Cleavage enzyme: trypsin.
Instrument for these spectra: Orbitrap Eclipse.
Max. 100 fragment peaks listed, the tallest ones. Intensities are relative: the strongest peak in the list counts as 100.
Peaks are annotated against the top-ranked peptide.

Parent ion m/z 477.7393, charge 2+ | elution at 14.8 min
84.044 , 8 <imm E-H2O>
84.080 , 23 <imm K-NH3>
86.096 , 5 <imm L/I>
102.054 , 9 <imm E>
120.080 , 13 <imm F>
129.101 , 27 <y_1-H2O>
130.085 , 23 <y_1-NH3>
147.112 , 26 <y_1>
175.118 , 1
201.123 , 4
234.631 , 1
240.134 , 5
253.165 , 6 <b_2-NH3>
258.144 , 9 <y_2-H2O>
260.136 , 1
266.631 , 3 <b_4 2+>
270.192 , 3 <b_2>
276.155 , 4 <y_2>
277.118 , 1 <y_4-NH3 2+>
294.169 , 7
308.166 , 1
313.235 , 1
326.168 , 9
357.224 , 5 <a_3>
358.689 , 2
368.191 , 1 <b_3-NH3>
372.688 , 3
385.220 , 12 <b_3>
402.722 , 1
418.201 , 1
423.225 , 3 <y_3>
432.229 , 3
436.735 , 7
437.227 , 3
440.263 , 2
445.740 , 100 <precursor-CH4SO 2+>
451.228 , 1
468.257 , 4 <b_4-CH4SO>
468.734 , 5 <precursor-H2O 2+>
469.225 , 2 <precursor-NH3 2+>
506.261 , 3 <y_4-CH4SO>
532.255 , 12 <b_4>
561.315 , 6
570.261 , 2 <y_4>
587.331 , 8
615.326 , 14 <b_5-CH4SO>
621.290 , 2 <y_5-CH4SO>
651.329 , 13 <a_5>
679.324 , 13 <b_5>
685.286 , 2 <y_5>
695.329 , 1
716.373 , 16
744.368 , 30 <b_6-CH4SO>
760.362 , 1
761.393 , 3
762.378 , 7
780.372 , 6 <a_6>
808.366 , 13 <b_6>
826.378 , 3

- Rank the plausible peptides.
  IRDM(+15.99)FEK
How sure: 0.99

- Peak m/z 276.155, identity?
  Peak m/z 276.155 -> y_2: the last 2 residues (EK), charge 1+.

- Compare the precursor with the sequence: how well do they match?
  With a calculated m/z of 477.7393, the error comes to 0.0 ppm.

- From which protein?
  Sulfite reductase [ferredoxin], chloroplastic (SIR, Q75NZ0, Pisum sativum), residues 519 to 525 (other genes whose proteins hold it: 1).